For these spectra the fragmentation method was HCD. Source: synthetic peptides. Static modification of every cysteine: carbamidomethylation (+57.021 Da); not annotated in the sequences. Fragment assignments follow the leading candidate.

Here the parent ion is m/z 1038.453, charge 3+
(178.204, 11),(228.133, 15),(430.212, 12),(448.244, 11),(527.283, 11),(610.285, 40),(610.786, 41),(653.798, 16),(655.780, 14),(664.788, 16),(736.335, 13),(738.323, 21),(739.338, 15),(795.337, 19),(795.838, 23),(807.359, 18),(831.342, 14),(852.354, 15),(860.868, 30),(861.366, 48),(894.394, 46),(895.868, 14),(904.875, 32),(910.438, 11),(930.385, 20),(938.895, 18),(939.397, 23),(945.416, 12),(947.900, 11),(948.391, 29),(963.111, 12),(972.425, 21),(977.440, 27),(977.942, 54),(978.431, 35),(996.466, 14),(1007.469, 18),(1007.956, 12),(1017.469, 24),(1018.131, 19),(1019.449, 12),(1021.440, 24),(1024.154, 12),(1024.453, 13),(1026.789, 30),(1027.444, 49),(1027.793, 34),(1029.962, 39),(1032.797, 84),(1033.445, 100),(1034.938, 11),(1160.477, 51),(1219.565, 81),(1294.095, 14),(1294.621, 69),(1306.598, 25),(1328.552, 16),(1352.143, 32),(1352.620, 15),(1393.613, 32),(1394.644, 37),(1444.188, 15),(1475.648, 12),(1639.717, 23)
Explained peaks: 448.244 (y4), 736.335 (y6 +CQ), 807.359 (y7 +A), 894.394 (y8 +S), 1007.469 (y9 +L), 1219.565 (y11 +PD), 610.285 (y11^2+), 1306.598 (y12 +S), 653.798 (y12^2+), 1393.613 (y13 +S), 977.440 (y18^2+), 831.342 (b7), 1160.477 (b11), 1328.552 (b13 +PA), 664.788 (b13^2+), 1475.648 (b14 +F), 738.323 (b14^2+), 795.337 (b15^2+ +N), 860.868 (b16^2+ +M), 947.900 (b18^2+ +SS), 655.780 (b13-H2O^2+), 852.354 (b16-NH3^2+), 895.868 (b17-NH3^2+), 938.895 (b18-H2O^2+), 939.397 (b18-NH3^2+), 1032.797 (parent-NH3^3+), 610.786 (y11^2+ iso1), 795.838 (b15^2+ iso1), 861.366 (b16^2+ iso1), 977.942 (y18^2+ iso1)
Top hit: EDREATEGTGNPAFNMSSPDLSACQTAEK (prob. 90%)
Monoisotopic mass: 3112.3350 Da
Measured neutral mass: 3112.337 Da